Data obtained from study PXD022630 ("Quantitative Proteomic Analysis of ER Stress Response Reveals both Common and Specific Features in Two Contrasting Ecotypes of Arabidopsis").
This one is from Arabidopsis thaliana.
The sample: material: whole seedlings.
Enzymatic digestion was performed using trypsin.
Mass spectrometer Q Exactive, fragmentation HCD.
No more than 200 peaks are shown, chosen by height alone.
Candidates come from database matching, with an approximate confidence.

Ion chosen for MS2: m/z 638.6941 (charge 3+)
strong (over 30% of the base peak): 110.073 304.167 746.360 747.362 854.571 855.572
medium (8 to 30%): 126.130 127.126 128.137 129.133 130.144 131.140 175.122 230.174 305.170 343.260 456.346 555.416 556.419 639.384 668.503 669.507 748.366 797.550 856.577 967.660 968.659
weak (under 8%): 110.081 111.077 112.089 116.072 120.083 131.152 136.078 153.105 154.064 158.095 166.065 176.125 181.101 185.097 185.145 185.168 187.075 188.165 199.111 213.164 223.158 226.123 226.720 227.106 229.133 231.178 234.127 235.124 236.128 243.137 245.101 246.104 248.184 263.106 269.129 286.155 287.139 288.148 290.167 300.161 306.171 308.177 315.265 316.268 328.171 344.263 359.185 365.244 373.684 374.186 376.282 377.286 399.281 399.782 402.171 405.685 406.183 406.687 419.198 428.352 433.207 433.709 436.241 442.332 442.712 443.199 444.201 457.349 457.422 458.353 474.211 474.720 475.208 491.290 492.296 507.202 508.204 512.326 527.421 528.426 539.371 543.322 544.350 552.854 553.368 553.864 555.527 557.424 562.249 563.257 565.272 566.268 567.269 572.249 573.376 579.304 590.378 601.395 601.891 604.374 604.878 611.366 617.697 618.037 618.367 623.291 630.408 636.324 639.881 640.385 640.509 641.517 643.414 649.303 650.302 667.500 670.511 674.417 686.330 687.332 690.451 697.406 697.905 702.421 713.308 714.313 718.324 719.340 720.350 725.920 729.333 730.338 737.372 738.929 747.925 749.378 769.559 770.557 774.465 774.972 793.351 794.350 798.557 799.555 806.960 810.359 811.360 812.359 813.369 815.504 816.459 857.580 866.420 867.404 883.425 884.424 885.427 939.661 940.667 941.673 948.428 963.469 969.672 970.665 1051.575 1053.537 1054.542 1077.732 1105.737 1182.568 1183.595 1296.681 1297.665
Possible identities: {"(tmt)-ILVIEGLHPM(ox)FDER": 0.99}
Calculated mass: 1913.0284 Da; Mass error: +16.8 ppm; From protein: Phosphoribulokinase, chloroplastic (At1g32060, P25697); Taxon: Arabidopsis thaliana; Precursor neutral mass: 1913.060 Da; Order not fixed by the main ion series: none
Fragment matches: 110.073 is imm(H), 111.077 is imm(H)+i, 112.089 is imm(R-NH3), 120.083 is imm(F), 126.130 is reporter ion, 127.126 is reporter ion, 128.137 is reporter ion, 129.133 is reporter ion, 130.144 is reporter ion, 131.140 is reporter ion, 131.152 is reporter ion, 158.095 is y1-NH3, 175.122 is y1, 176.125 is y1+i, 185.168 is internal LV-CO, 187.075 is internal EG, 213.164 is internal LV, 230.174 is tag ion, 231.178 is tag ion+i, 235.124 is internal HP, 236.128 is internal HP+i, 243.137 is internal IE, 245.101 is internal PM(ox), 246.104 is internal PM(ox)+i, 263.106 is internal FD, 286.155 is y2-H2O, 287.139 is y2-NH3, 300.161 is internal IEG, 304.167 is y2, 305.170 is y2+i, 306.171 is y2+2i, 308.177 is internal GLH, 315.265 is a1, 316.268 is a1+i, 343.260 is b1, 344.263 is b1+i, 373.684 is y6-CH4SO(2+), 374.186 is y6-CH4SO(2+)+i, 402.171 is y3-NH3, 405.685 is y6(2+), 406.183 is y6(2+)+i, 406.687 is y6(2+)+2i, 419.198 is y3, 428.352 is a2, 456.346 is b2, 457.349 is b2+i, 458.353 is b2+2i, 474.211 is y7(2+), 474.720 is y7(2+)+i, 507.202 is internal PM(ox)FD, 508.204 is internal PM(ox)FD+i, 527.421 is a3, 528.426 is a3+i, 555.416 is b3, 556.419 is b3+i, 557.424 is b3+2i, 566.268 is y4, 567.269 is y4+i, 601.395 is b9(2+), 601.891 is b9(2+)+i, 640.509 is a4, 641.517 is a4+i, 649.303 is y5-CH4SO, 650.302 is y5-CH4SO+i, 668.503 is b4, 669.507 is b4+i, 670.511 is b4+2i, 713.308 is y5, 714.313 is y5+i, 746.360 is y6-CH4SO, 747.362 is y6-CH4SO+i, 748.366 is y6-CH4SO+2i, 749.378 is y6-CH4SO+3i, 769.559 is a5, 770.557 is a5+i, 797.550 is b5, 798.557 is b5+i, 799.555 is b5+2i, 810.359 is y6, 811.360 is y6+i, 812.359 is y6+2i, 813.369 is y6+3i, 854.571 is b6, 855.572 is b6+i, 856.577 is b6+2i, 857.580 is b6+3i, 883.425 is y7-CH4SO, 884.424 is y7-CH4SO+i, 885.427 is y7-CH4SO+2i, 939.661 is a7, 940.667 is a7+i, 941.673 is a7+2i, 967.660 is b7, 968.659 is b7+i, 969.672 is b7+2i, 970.665 is b7+3i, 1053.537 is y9-CH4SO, 1054.542 is y9-CH4SO+i, 1182.568 is y10-CH4SO